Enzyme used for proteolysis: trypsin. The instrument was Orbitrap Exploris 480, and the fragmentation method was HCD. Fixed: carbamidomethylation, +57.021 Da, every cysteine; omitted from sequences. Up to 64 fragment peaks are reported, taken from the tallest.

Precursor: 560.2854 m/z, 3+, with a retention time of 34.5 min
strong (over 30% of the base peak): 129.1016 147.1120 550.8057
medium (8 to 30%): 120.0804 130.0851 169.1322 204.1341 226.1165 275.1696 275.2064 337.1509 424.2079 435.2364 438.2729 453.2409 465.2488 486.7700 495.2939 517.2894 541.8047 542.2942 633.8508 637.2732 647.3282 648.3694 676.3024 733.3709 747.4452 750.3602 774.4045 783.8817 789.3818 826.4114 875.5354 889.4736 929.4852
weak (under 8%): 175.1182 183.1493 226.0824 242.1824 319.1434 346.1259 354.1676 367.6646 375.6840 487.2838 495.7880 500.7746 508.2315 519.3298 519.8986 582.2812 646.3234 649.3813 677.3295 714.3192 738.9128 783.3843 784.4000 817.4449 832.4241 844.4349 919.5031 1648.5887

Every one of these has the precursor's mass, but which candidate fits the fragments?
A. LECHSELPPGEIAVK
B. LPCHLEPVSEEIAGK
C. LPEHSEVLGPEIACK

Which one? B, LPCHLEPVSEEIAGK. In terms of matched b and y ions, the counts are 2 for A, 12 for B and 3 for C.

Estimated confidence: secure
Peak labels: y1-H2O 129.1016 | y1-NH3 130.0851 | y1 147.1120 | a2 183.1493 | y2 204.1341 | y3 275.1696 | int SEE 346.1259 | b6^2 375.6840 | b7^2 424.2079 | y9^2 465.2488 | b4 508.2315 | y5 517.2894 | int PCHLE 637.2732 | y12-NH3^2 646.3234 | y7 733.3709 | b6 750.3602 | y14^2 783.3843 | y14^2 13C 783.8817 | y9 929.4852